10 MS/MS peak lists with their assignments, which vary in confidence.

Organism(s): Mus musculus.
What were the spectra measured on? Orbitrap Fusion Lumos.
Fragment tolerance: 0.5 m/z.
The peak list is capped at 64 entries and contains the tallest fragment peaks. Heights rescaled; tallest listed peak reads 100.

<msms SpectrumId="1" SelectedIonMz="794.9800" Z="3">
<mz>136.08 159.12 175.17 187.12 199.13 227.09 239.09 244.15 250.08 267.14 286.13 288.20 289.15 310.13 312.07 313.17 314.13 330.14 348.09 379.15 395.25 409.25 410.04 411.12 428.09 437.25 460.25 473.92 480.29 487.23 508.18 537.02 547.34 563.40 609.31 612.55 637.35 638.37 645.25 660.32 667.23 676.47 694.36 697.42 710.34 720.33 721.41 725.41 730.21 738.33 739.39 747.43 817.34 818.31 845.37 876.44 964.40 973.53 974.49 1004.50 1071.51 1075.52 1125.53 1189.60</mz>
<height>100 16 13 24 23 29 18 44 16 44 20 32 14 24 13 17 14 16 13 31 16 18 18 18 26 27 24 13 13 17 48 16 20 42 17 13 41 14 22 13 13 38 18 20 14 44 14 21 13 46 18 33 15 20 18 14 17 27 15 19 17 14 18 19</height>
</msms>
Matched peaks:
  244.15 y2 +PK
  411.12 y3 +S[Phospho]
  645.25 y5 +SF
  845.37 y7 +SL
  1071.51 y9 +PE
  267.14 b2 +HE
  437.25 b4 +GL
  508.18 b5 +A
  637.35 b6 +E
  818.31 b7 +T[Phospho]
  313.17 y3-H3PO4
  460.25 y4-H3PO4
  547.34 y5-H3PO4
  660.32 y6-H3PO4
  747.43 y7-H3PO4
  876.44 y8-H3PO4
  973.53 y9-H3PO4
  720.33 b7-H3PO4
  817.34 b8-H3PO4
  473.92 b9-H3PO4++
  239.09 a2
  480.29 a5
  609.31 a6
  409.25 b8-H3PO4++ or a4
  638.37 b6 M+1
  721.41 b7-H3PO4 M+1
Sequence: HEGLAET[Phospho]PETS[Phospho]PESLSFS[Phospho]PK
ID confidence: tentative, 45%
Other possibilities: HEGLAETPET[Phospho]S[Phospho]PESLSFS[Phospho]PK (tentative, 40%); HEGLAET[Phospho]PET[Phospho]SPESLSFS[Phospho]PK (doubtful, 10%)

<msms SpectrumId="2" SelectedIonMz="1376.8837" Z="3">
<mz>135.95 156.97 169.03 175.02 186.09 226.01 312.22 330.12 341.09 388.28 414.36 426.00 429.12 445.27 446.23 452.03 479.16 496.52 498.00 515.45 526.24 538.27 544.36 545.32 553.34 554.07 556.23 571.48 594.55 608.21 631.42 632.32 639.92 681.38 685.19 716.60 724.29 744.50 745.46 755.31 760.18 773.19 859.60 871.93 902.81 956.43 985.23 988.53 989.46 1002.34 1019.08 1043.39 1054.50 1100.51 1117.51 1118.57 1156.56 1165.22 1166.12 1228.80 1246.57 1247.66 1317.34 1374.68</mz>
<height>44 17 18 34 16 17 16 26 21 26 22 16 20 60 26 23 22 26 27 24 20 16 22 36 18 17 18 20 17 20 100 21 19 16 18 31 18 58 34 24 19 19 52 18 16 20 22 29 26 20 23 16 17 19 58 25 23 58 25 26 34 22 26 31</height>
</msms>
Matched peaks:
  175.02 y1 +R
  388.28 y3 +NV
  445.27 y4 +G
  544.36 y5 +V
  631.42 y6 +S
  744.50 y7 +I
  859.60 y8 +D
  988.53 y9 +E
  1117.51 y10 +E
  1246.57 y11 +E
  1374.68 y13 +GA
  1002.34 b8
  526.24 y5-H2O
  1100.51 y10-NH3
  1165.22 y22-H2O++
  226.01 b2-H2O
  341.09 b3-H2O
  429.12 b4-NH3
  724.29 b6-H2O
  773.19 b7-H3PO4
  985.23 b8-NH3
  632.32 y6 M+1
  745.46 y7 M+1
  1118.57 y10 M+1
  1247.66 y11 M+1
Sequence: ENDSS[Phospho]EEMDVLQASS[Phospho]PVSDDTTQEGAEEEDISVGNVR
ID confidence: doubtful, 20%
Other possibilities: ENDS[Phospho]SEEMDVLQASS[Phospho]PVSDDTTQEGAEEEDISVGNVR (doubtful, 10%); ENDSS[Phospho]EEMDVLQASSPVSDDTT[Phospho]QEGAEEEDISVGNVR (doubtful, 10%); ENDSS[Phospho]EEMDVLQAS[Phospho]SPVSDDTTQEGAEEEDISVGNVR (doubtful, 5%)

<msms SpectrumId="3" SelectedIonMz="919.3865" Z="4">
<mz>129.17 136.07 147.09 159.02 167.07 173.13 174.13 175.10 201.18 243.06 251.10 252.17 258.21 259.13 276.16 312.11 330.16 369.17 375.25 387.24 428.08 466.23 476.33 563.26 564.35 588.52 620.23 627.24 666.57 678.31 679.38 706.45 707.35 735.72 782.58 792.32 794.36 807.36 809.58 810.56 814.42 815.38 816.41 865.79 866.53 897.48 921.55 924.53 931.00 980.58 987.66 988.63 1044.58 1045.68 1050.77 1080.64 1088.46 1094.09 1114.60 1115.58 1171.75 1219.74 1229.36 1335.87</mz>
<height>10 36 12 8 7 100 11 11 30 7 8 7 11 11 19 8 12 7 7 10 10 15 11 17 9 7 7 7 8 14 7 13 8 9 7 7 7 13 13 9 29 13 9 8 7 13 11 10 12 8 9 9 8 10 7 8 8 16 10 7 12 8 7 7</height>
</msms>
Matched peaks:
  147.09 y1 +K
  276.16 y2 +E
  476.33 y4 +AE
  563.26 y5 +S
  678.31 y6 +D
  807.36 y7 +E
  865.79 y15++
  1045.68 y18++ +DDE
  201.18 b2 +SL
  330.16 b3 +E
  924.53 b8
  129.17 y1-H2O
  258.21 y2-H2O
  259.13 y2-NH3
  387.24 y3-H2O
  921.55 y16-H2O++
  312.11 b3-H2O
  792.32 b7-H2O
  980.58 b17-H3PO4++
  1229.36 b21-H3PO4++
  173.13 a2
  809.58 y14++ or b20+++
  679.38 y6 M+1
Sequence: SLEETLHNVDLS[Phospho]S[Phospho]DDELPRDEEALEDSAEEK
ID confidence: leaning, 75%
Other possibilities: SLEET[Phospho]LHNVDLSS[Phospho]DDELPRDEEALEDSAEEK (doubtful, 10%); SLEET[Phospho]LHNVDLS[Phospho]SDDELPRDEEALEDSAEEK (doubtful, 10%)

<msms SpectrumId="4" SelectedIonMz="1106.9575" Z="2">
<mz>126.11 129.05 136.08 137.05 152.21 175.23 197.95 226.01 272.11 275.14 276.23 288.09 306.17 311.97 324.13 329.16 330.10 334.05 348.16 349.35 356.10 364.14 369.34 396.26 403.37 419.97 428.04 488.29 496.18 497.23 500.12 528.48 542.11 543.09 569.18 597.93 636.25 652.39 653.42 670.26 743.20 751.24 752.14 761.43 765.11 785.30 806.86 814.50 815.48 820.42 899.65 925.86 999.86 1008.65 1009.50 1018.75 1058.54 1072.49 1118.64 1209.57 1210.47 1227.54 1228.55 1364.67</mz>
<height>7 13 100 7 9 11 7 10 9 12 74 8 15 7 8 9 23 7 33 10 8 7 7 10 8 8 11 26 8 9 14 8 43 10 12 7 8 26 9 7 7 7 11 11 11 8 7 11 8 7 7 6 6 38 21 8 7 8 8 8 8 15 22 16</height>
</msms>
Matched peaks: nothing assigned
Sequence: unassigned

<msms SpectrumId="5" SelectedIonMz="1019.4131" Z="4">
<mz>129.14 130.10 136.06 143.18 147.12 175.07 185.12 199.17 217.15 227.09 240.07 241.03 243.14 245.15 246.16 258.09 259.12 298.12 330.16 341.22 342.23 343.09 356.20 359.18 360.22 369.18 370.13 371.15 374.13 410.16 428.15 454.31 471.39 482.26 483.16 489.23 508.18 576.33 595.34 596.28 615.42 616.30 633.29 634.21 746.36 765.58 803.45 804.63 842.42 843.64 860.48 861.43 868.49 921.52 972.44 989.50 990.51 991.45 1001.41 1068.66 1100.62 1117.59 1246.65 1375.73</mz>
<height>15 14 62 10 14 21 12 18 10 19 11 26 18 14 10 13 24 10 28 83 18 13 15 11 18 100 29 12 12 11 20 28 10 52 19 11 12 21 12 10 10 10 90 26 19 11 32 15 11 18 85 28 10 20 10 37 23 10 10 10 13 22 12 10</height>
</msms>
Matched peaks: nothing assigned
Sequence: unassigned

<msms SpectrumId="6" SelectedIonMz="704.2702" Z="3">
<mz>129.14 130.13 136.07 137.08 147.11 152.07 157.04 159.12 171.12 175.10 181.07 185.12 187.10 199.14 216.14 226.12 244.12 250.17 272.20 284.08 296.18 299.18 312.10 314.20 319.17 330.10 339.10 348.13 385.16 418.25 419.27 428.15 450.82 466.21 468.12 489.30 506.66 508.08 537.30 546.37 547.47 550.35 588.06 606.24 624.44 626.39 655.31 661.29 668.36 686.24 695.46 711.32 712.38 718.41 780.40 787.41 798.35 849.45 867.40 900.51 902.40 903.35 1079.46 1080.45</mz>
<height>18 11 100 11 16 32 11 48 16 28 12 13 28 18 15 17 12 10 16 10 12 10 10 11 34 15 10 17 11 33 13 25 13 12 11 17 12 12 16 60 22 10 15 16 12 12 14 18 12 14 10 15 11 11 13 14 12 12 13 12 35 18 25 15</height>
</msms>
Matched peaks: nothing assigned
Sequence: no reliable match

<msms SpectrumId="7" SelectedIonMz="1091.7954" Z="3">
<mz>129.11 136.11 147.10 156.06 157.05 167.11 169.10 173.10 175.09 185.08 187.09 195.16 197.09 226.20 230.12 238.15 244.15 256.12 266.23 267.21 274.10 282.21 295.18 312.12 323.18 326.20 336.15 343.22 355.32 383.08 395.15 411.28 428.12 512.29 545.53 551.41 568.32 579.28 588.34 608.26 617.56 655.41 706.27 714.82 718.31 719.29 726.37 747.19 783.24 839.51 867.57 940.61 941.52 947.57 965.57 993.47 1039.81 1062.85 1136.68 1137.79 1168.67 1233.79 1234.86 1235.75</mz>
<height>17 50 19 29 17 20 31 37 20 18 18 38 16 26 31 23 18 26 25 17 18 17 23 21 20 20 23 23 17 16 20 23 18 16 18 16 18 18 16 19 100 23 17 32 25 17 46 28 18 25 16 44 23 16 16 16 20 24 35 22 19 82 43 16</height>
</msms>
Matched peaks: nothing assigned
Sequence: no confident match

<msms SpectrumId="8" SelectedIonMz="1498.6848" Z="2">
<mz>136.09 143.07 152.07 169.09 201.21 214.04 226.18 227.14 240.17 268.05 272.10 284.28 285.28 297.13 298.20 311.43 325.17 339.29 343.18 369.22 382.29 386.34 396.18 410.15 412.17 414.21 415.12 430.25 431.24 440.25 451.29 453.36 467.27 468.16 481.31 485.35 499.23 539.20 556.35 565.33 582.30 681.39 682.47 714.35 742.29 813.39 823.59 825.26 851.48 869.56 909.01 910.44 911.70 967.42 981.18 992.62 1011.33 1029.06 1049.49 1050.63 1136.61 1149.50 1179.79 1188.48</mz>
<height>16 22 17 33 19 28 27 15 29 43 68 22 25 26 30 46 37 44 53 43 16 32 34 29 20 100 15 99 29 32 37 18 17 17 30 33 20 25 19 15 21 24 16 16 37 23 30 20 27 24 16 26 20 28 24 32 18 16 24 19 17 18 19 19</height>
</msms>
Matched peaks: nothing assigned
Sequence: unidentified

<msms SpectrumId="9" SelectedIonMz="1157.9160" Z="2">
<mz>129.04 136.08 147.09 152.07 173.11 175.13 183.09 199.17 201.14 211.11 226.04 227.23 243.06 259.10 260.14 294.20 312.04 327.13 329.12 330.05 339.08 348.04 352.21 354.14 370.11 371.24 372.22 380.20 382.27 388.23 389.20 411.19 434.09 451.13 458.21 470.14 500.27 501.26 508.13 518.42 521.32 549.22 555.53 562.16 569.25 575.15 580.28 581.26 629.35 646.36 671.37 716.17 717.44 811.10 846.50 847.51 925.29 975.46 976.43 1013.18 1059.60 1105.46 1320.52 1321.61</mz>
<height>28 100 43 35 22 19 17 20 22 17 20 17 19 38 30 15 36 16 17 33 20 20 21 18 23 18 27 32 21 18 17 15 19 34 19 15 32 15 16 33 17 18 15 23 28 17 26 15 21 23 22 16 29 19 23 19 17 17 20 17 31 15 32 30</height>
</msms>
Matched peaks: nothing assigned
Sequence: no reliable match

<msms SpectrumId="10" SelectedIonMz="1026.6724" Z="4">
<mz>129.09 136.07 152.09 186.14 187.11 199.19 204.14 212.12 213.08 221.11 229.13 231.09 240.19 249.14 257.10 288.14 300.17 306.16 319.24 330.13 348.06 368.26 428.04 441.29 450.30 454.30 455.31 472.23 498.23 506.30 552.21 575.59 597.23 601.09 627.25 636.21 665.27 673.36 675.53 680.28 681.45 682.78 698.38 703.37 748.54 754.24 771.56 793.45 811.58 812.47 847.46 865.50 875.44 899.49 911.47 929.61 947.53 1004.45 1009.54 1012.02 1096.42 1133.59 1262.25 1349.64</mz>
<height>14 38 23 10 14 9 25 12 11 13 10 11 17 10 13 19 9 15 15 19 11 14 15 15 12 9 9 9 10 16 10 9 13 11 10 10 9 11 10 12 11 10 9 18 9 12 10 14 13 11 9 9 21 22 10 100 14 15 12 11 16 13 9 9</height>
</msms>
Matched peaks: nothing assigned
Sequence: unknown